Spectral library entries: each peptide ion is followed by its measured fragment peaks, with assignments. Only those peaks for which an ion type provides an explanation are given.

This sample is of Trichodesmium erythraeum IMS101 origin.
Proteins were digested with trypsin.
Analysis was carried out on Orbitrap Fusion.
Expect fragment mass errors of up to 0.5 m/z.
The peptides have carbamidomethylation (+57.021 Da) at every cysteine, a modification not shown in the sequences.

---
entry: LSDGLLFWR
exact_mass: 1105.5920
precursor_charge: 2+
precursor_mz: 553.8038
mass_to_charge: [173.1, 175.1, 183.0, 201.1, 344.0, 361.1, 508.1, 621.3, 791.3, 906.4, 907.4, 975.4, 993.4, 994.4]
intensity: [43, 34, 23, 20, 27, 21, 50, 82, 65, 65, 27, 16, 100, 53]
ann: ["a2", "y1", "b2-H2O", "b2", "y2-NH3", "y2", "y3", "y4", "y6", "y7", "y7 13C", "y8-H2O", "y8", "y8 13C"]
Confidence: 99%

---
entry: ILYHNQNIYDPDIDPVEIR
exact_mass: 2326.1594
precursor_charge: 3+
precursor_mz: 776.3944
mass_to_charge: [136.0, 175.1, 199.1, 227.1, 288.1, 527.2, 613.3, 641.2, 657.3, 713.9, 728.3, 729.4, 769.3, 841.4, 855.3, 866.3, 883.4, 956.4, 996.5, 997.4, 1053.4, 1168.4, 1274.5]
intensity: [16, 7, 8, 6, 13, 11, 100, 7, 11, 6, 17, 9, 9, 14, 6, 6, 25, 9, 9, 7, 24, 7, 7]
ann: ["immonium Y", "y1", "a2", "b2", "y2", "b4 or y9 2+", "y5", "b5", "y11-H2O 2+", "y12-H2O 2+", "y6", "y6 13C", "b6", "y7", "a7", "b7-NH3", "b7", "y8", "b8", "b8 13C", "y9", "y10", "b10"]
Confidence: 99%

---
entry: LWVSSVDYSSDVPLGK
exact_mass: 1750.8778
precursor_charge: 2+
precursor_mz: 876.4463
mass_to_charge: [159.0, 186.1, 187.1, 204.1, 272.1, 282.1, 300.1, 317.2, 396.2, 399.2, 414.2, 458.1, 513.3, 514.2, 555.2, 628.3, 715.3, 802.4, 803.3, 965.4, 1080.5, 1081.5, 1179.5, 1353.5, 1354.5]
intensity: [9, 5, 12, 15, 32, 5, 44, 6, 8, 7, 100, 3, 14, 6, 3, 5, 6, 10, 4, 9, 13, 5, 4, 9, 5]
ann: ["immonium W", "y2-H2O", "y2-NH3", "y2", "a2", "b2-H2O", "b2", "y3", "y4-H2O", "b3", "y4", "a4", "y5", "y5 13C", "b5-H2O", "y6", "y7", "y8", "y8 13C", "y9", "y10", "y10 13C", "y11", "y13", "y13 13C"]
Confidence: 99%